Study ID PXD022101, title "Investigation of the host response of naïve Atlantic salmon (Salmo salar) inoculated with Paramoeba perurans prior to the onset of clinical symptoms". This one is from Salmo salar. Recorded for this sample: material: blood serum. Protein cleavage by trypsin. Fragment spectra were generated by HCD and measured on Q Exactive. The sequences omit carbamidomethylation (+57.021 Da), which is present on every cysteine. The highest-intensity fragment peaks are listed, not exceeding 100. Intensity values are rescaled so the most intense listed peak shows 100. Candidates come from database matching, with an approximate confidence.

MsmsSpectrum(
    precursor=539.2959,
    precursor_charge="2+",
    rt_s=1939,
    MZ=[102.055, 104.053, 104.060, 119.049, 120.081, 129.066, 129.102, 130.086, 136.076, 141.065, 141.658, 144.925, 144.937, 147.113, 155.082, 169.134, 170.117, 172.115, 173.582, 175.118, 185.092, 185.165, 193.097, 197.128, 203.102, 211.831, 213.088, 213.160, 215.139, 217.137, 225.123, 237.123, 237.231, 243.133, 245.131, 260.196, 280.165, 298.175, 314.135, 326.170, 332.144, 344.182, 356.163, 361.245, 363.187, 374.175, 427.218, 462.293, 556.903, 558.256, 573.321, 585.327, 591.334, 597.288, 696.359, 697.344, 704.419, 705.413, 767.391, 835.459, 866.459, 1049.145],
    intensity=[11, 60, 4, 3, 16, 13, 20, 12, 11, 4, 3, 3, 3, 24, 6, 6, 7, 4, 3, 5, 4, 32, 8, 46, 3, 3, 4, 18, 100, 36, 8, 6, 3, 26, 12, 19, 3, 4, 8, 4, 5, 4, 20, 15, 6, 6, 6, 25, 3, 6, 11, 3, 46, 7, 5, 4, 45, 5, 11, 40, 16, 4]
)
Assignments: 102.055 a1, 104.053 imm(M), 129.102 y1-H2O, 130.086 y1-NH3, 147.113 y1, 185.092 internal TT-H2O, 203.102 internal TT, 215.139 a2, 217.137 internal IM-CO, 225.123 b2-H2O, 243.133 b2, 245.131 internal IM, 260.196 y2, 314.135 internal ETT-H2O, 326.170 internal LET-H2O, 332.144 internal ETT, 344.182 internal LET, 356.163 b3-H2O, 361.245 y3, 374.175 b3, 462.293 y4, 573.321 y5-H2O, 591.334 y5, 704.419 y6, 835.459 y7
First choice: EIMLETTLK, very strong, 99%
Modifications: none
Chemical formula: C47H84N10O16S
Monoisotopic mass: 1076.5787 Da
Error: -1.4 ppm
Intensity explained: 66%
Cleavages seen: 7 of 8
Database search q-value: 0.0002
Protein: Apolipoprotein B-100 (LOC106571178, A0A1S3M854)
Protein positions: 666-674
Observed mass: 1076.577 Da
Likely co-fragmented peptide: VIVAVSFSEK [z=2] - 213.160 b2, 363.187 y3, 597.288 y5, 696.359 y6, 767.391 y7, 866.459 y8